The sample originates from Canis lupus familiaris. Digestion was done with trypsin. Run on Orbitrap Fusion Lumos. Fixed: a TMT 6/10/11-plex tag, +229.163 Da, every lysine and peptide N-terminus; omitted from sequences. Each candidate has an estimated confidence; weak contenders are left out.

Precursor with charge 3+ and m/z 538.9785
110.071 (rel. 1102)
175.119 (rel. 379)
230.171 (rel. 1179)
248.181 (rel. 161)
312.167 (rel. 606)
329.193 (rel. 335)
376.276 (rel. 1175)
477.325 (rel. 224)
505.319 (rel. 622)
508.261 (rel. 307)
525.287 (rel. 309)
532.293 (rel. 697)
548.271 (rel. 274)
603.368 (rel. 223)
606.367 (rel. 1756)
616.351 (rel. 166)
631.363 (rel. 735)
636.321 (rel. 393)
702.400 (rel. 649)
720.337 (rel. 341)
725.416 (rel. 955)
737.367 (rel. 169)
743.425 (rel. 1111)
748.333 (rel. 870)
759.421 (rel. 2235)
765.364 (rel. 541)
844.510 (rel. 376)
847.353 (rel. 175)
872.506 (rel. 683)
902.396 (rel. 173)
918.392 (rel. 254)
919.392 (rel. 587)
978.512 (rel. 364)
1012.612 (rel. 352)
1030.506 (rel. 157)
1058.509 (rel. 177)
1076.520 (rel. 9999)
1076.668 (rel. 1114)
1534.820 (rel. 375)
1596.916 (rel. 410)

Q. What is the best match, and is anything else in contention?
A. SNTVAGLHTEK
Probability: 0.99
Other candidates: none in contention

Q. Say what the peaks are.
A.
110.07	immonium H
230.17	whole tag
376.28	y1
505.32	y2
532.29	b3
603.37	a4
606.37	y3
631.36	b4
702.40	b5
725.42	y4-H2O
743.43	y4
759.42	b6
844.51	a7
872.51	b7